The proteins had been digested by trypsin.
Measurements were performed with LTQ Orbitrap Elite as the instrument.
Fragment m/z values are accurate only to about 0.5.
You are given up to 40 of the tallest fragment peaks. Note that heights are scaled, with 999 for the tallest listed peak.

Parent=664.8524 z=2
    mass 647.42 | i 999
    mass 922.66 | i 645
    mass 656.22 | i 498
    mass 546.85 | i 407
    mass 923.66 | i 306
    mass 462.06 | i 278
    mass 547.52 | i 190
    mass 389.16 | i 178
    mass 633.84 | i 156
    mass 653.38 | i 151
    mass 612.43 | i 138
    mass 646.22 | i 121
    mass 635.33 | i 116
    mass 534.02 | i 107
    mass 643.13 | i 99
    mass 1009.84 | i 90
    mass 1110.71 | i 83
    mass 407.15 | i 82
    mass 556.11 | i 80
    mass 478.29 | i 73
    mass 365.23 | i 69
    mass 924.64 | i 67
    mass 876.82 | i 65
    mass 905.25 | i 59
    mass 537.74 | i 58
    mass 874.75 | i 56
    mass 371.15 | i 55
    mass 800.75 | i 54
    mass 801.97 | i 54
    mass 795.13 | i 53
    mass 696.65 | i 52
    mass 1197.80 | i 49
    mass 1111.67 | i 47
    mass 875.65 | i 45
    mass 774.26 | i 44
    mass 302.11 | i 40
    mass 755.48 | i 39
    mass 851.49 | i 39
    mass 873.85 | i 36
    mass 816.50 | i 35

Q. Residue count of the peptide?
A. 12 residues.

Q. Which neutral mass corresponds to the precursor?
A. M = (m/z − 1.00728) × 2 = 1327.690 Da.

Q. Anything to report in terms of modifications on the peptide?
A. Yes, namely a heavy SILAC label on R12.

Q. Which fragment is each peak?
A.
  302.11 b3-H2O
  365.23 y3
  389.16 b4-H2O
  407.15 b4
  462.06 y8 2+
  478.29 y4
  546.85 y10-H2O 2+
  556.11 y10 2+
  656.22 prec-H2O 2+
  696.65 y6
  851.49 b8
  922.66 y8
  923.66 y8 iso1
  1009.84 y9
  1110.71 y10
  1111.67 y10 iso1
  1197.80 y11

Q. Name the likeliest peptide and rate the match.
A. MSTSPEAFLALR[Label:13C(6)]
ID confidence: confident

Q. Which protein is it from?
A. DNA-dependent protein kinase catalytic subunit (PRKDC, P78527), residues 3890 to 3901.

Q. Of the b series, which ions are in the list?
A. b4 and b8.

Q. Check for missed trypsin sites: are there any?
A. There are none.

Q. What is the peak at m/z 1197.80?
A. The m/z 1197.80 peak is y11, meaning the last 11 residues (STSPEAFLALR), charge 1+.